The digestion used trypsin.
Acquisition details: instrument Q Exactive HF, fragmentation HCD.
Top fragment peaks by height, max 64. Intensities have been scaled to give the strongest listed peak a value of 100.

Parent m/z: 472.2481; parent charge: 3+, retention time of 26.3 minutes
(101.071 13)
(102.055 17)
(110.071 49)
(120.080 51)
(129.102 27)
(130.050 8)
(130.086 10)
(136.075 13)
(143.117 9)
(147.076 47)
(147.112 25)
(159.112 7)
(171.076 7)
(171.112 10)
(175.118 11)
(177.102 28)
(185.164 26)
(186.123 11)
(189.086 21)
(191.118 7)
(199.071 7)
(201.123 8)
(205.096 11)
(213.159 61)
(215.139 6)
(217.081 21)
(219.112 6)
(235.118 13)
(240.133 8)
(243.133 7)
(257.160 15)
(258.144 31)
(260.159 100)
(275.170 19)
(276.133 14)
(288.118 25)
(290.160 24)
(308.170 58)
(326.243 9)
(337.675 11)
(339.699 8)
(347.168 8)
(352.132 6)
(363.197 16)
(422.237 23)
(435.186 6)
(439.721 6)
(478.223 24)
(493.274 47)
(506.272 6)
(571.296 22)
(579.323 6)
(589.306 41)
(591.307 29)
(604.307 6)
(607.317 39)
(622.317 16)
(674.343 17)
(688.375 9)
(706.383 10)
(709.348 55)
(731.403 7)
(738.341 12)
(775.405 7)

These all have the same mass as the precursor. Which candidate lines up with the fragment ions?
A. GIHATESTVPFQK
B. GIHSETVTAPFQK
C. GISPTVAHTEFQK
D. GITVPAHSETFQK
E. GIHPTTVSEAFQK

GIHPTTVSEAFQK, labeled E. Match counts for b and y ions: 5 for A, 5 for B, 5 for C, 4 for D and 11 for E.

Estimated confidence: firm, 99%
Fragment assignments: 308.170 b3 | 709.348 y6 | 120.080 immonium F | 110.071 immonium H | 493.274 y4 | 589.306 b6-H2O | 607.317 b6 | 258.144 y2-NH3 | 129.102 y1-H2O | 288.118 int SEA | 147.112 y1 | 290.160 b3-H2O | 422.237 y3 | 189.086 int SE-CO | 217.081 int SE | 275.170 y2 | 102.055 immonium E | 622.317 y5 | 257.160 y2-H2O | 276.133 int FQ | 235.118 int HP | 101.071 immonium Q | 171.112 b2 | 706.383 b7 | 130.086 y1-NH3 | 688.375 b7-H2O | 143.117 a2 | 347.168 int AFQ | 201.123 int TV | 191.118 int AF-CO | 775.405 b8-H2O | 199.071 int SE-H2O | 579.323 a6 | 506.272 b5 | 219.112 int AF | 435.186 int SEAF | 604.307 y5-H2O